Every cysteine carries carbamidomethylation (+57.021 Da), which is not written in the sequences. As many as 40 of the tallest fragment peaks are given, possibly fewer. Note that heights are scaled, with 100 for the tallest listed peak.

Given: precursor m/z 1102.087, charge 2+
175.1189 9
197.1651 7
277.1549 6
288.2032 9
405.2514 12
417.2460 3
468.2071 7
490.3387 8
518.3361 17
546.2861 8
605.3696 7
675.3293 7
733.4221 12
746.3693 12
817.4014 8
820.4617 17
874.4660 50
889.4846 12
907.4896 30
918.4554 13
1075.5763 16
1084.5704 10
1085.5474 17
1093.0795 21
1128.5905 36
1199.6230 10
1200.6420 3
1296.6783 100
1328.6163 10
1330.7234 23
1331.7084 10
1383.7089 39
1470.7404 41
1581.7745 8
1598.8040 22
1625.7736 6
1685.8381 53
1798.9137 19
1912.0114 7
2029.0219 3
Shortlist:
  KYLLSQSSPAPLTAAEEELR: almost certain, 99%
PTMs: none
Elemental formula: C97H159N25O33
Monoisotopic mass: 2202.1532 Da
Intensity explained: 80%
From protein: Twinfilin-1 (TWF1, Q12792)
Residues: 136-155
Species: Homo sapiens
Measured neutral mass: 2202.159 Da
Annotated peaks:
175.1189 y1
277.1549 internal-YL
288.2032 y2
405.2514 b3
417.2460 y3
490.3387 a4
518.3361 b4
546.2861 y4
605.3696 b5
675.3293 y5
733.4221 b6
746.3693 y6
817.4014 y7
820.4617 b7
889.4846 b8-H2O
907.4896 b8
918.4554 y8
1075.5763 b10
1093.0795 precursor-H2O^2+
1128.5905 y10
1199.6230 y11
1296.6783 y12
1383.7089 y13
1470.7404 y14
1581.7745 y15-NH3
1598.8040 y15
1685.8381 y16
1798.9137 y17
1912.0114 y18
2029.0219 b19

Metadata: The sample analysed here came from Homo sapiens. Recorded for this sample: run type: fraction series; strain: MHCC97H; material: cells; health: hepatocellular carcinoma; method: Q Exactive, data-dependent LC-MS/MS; fraction: fraction 4. Fragmentation mode: HCD.